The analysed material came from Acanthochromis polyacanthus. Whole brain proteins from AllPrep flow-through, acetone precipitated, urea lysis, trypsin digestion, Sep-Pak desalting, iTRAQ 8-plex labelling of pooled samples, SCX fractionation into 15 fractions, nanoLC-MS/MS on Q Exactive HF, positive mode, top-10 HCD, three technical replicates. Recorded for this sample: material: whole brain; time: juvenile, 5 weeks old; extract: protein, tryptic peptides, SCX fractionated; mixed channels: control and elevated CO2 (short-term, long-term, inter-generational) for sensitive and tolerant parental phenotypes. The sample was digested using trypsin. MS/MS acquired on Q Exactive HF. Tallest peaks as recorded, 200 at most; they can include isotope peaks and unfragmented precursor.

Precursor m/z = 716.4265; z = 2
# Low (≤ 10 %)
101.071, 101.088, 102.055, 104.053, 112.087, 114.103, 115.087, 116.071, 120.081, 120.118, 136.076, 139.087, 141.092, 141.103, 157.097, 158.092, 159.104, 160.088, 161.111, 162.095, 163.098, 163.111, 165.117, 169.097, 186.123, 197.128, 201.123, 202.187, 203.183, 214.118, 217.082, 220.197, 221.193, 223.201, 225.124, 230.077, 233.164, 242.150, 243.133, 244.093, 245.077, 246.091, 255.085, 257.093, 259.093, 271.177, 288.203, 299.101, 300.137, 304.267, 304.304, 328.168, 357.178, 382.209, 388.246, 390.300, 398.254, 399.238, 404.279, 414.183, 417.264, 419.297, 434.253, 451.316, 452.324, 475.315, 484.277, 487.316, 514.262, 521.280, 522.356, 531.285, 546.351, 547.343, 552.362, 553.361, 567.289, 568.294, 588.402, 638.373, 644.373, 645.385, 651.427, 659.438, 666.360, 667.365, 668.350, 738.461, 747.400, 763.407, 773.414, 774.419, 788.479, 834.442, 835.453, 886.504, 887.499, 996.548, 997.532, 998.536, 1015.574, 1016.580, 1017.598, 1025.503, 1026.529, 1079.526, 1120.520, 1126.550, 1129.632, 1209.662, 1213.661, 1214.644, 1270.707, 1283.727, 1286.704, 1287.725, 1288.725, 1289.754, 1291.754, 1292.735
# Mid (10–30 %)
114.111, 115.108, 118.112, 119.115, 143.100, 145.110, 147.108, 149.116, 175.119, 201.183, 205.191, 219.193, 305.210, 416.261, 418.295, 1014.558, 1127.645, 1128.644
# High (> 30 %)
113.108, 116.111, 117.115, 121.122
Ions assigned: 175.12 y1 | 288.20 y2 | 416.26 y3 | 531.29 y4 | 644.37 y5 | 773.41 y6 | 886.50 y7 | 1014.56 y8 | 418.30 b1 | 546.35 b2 | 659.44 b3 | 788.48 b4 | 158.09 y1-NH3 | 271.18 y2-NH3 | 399.24 y3-NH3 | 514.26 y4-NH3 | 996.55 y8-H2O | 997.53 y8-NH3 | 390.30 a1 | 357.18 int. LDQ | 484.28 int. QLEL | 101.07 immonium Q | 102.06 immonium E | 112.09 immonium R-NH3 | 305.21 cleaved tag | 113.11 tag reporter | 114.10 tag reporter | 114.11 tag reporter | 115.11 tag reporter | 116.11 tag reporter | 117.12 tag reporter | 118.11 tag reporter | 119.12 tag reporter | 120.12 tag reporter | 121.12 tag reporter | 417.26 y3 iso1 | 419.30 b1 iso1 | 774.42 y6 iso1 | 998.54 y8-NH3 iso1
Top candidate: [iTRAQ8plex]-IQLELDQLR
Probability: 99%
Molecular formula: C56[13C]7H110N17[15N]O19
Calculated monoisotopic mass: 1430.8400 Da
Error: -1.1 ppm
Intensity explained: 59%
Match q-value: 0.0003
Observed mass: 1430.838 Da
Order not shown by the fragments: none